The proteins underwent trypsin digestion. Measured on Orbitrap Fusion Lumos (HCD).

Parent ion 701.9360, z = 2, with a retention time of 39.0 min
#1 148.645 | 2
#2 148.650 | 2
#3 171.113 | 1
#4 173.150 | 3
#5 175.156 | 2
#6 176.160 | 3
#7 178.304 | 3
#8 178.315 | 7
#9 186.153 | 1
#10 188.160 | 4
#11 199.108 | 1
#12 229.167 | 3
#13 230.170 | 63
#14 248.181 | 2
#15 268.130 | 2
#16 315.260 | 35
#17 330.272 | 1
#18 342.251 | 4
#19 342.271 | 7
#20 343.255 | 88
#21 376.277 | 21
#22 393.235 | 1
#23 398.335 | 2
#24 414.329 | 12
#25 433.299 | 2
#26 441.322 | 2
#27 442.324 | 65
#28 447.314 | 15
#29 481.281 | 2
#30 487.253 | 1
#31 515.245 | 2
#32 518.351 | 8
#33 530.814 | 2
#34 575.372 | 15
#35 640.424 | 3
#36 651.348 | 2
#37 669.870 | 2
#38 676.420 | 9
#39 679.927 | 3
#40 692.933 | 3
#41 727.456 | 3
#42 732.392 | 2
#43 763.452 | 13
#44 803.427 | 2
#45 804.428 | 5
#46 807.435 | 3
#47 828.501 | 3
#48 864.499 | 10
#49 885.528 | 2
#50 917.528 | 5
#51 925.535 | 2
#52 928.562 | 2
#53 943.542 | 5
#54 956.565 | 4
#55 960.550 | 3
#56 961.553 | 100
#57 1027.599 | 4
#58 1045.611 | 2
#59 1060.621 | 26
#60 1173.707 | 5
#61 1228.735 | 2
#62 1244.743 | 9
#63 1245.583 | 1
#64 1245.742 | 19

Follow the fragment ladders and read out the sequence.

With a charge of 2+, the precursor at m/z 701.9360 amounts to 1401.857 Da as a neutral molecule.

y series, C-terminal end first, starting from the mass of water plus a proton (19.018):
y1 376.277: +357.259 = K(+229.16)
y2 447.314: +71.037 = A
y3 518.351: +71.037 = A
y4 575.372: +57.021 = G
y5 676.420: +101.048 = T
y6 763.452: +87.032 = S
y7 864.499: +101.047 = T
y8 961.553: +97.054 = P
y9 1060.621: +99.068 = V
Taking the last y ion from MH+ leaves 342.24 = L/I with the terminal +229.16

b series, N-terminal end first, starting from the mass of a proton (1.007):
b1 343.255: +342.248 = L/I with the terminal +229.16
b2 442.324: +99.069 = V
b4 640.424: +198.100 = a gap (could be P + T, in either order)
b5 727.456: +87.032 = S
b6 828.501: +101.045 = T
b7 885.528: +57.027 = G
b8 956.565: +71.037 = A
b9 1027.599: +71.034 = A
From the last b ion up to MH+ less water: 357.26 = K(+229.16)

The matched peptide is (+229.16)-IVPTSTGAAK(+229.16), calculated mass 1401.860 Da. Caveat: nothing in these steps tells L from I.

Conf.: near certain
Peak labels: 376.28 (y1) | 447.31 (y2) | 518.35 (y3) | 575.37 (y4) | 676.42 (y5) | 763.45 (y6) | 864.50 (y7) | 961.55 (y8) | 481.28 (y8^2+) | 1060.62 (y9) | 530.81 (y9^2+) | 343.26 (b1) | 442.32 (b2) | 640.42 (b4) | 727.46 (b5) | 828.50 (b6) | 885.53 (b7) | 956.57 (b8) | 1027.60 (b9) | 943.54 (y8-18) | 315.26 (a1) | 414.33 (a2) | 928.56 (a8) | 692.93 (prec-18^2+) | 171.11 (internal-PT-28) | 199.11 (internal-PT) | 515.25 (internal-PTSTGA) | 230.17 (intact tag)